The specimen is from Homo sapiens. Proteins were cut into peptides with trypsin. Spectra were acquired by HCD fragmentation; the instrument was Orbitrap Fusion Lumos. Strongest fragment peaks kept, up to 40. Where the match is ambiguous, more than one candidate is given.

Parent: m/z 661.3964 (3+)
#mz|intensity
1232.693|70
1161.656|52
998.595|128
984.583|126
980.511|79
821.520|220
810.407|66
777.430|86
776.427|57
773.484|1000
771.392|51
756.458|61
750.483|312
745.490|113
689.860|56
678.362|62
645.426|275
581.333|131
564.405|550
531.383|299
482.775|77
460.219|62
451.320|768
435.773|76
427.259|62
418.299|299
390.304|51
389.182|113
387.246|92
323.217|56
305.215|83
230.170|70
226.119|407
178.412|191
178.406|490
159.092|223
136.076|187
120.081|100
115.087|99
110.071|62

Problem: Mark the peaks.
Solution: y1 +K[TMTpro] at 451.320; y2 +L at 564.405; y3 +W at 750.483; y4 +A at 821.520; y5 +Y at 984.583; b1 +[TMTpro]-L at 418.299; b2 +I at 531.383; b3 +N at 645.426; b4 +Q at 773.484; b6 +PQ at 998.595; b7 +Y at 1161.656; b8 +A at 1232.693; b4-17 at 756.458; a1 at 390.304; a4 at 745.490; internal QP at 226.119; internal PQY at 389.182; internal PQYA at 460.219; imm(Y) at 136.076; imm(W) at 159.092; whole tag at 305.215

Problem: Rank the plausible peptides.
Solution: [TMTpro]-LINQPQYAWLK[TMTpro]
Est. probability: 99%
Next best: none close